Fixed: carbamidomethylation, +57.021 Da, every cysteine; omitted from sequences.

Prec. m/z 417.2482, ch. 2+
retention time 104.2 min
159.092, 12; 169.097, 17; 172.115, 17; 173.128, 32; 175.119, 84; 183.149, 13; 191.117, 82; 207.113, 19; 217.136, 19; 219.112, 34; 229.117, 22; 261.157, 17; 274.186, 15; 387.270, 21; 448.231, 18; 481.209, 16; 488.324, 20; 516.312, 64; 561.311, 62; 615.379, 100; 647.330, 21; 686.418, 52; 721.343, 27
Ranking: {"FAVELVR": "99%"}
Monoisotopic mass: 832.4807 Da
Mass error: +1.4 ppm
Bond coverage: 6 of 6
Protein match: Probable oxidoreductase (PA0840, Q9I5A0)
Location: 203-209
Protein's organism: Pseudomonas aeruginosa
Measured neutral mass: 832.482 Da
Residues whose order the peaks leave open: none
Fragment ions: 175.119 y1, 191.117 a2, 219.112 b2, 229.117 int. VE, 274.186 y2, 387.270 y3, 516.312 y4, 615.379 y5, 686.418 y6

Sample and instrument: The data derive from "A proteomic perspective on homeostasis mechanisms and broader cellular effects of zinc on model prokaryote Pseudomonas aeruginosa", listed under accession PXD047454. The sample under study is from Pseudomonas aeruginosa PAO1. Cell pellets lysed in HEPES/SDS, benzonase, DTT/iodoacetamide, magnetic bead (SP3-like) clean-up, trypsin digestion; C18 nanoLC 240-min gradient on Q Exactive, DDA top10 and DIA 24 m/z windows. The sample: material: cells; medium: M9 minimal medium; time: 16 h (mid-log phase). Proteins were proteolysed with trypsin. Instrument: Q Exactive.